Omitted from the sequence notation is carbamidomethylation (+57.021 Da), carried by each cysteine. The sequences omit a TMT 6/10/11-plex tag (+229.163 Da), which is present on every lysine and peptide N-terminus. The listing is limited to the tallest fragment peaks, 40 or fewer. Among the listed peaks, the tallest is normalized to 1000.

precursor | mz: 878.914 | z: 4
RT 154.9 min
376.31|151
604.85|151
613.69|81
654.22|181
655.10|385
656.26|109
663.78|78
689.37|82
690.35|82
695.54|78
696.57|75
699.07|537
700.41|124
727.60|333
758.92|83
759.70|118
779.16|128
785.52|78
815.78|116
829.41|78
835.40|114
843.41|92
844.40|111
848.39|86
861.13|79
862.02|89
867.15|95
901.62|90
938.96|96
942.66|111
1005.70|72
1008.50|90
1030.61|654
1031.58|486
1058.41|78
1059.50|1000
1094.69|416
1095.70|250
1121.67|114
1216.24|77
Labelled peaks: b5 = 689.37 | b12^2+ = 699.07 | b13^2+ = 727.60 | y6 = 835.40 | b16^2+ = 848.39 | b8 = 1008.50 | y18^2+ = 1030.61 | y20^2+ = 1094.69 | b9-18 = 1121.67
Best match: SAAVMGFDMSVAGPSGPGFEVEPEVLEECQ[Deamidated]R (35%); alternatively SAAVMGFDMSVAGPSGPGFEVEPEVLEECQR at M+1 (15%); alternatively anything else (50%)
The extra dalton could be deamidation or an isotope peak.

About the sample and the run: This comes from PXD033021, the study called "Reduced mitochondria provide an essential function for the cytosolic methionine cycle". Organism(s): Paratrimastix pyriformis. The enzyme used for digestion was trypsin. The mass spectrometer used was Orbitrap Fusion, with CID as the fragmentation method. Fragment masses are of low resolution, good to about 0.5 m/z.